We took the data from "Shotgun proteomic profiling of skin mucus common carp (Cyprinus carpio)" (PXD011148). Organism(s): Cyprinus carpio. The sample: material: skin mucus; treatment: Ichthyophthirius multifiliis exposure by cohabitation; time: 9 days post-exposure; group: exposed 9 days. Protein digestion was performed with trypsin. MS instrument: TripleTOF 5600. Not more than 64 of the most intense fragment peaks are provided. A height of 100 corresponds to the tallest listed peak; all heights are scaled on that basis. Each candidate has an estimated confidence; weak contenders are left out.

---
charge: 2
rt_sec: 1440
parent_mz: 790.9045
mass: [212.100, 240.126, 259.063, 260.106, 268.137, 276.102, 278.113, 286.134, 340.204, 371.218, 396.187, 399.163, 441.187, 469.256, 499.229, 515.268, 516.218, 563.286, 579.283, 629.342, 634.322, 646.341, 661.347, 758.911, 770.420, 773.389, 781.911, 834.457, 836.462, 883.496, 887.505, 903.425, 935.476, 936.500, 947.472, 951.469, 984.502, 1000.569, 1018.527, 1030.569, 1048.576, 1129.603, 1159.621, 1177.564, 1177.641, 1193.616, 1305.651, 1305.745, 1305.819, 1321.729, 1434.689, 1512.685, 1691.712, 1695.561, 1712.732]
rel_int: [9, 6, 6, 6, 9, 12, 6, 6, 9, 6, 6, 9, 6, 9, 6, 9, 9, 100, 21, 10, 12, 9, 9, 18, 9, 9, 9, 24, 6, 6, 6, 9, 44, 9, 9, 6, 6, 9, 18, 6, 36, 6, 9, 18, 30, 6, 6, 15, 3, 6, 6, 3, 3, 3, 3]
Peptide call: M[Oxidation]QKEITSLAPSTMK
Estimated confidence: 90%
Modifications: oxidation on M1
Calculated monoisotopic mass: 1579.7950 Da
Precursor mass error: -0.3 ppm
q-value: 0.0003
Stretches of unproven order: M1-Q2, K3-E4, T6-L8, P10-M13
What each peak is: [(276.10, "b2"), (516.22, "b4-17"), (563.29, "y5"), (634.32, "y6"), (781.91, "precursor-18(2+)"), (935.48, "y9"), (947.47, "b8"), (1018.53, "b9"), (1030.57, "y10-18"), (1048.58, "y10"), (1159.62, "y11-18"), (1434.69, "b13")]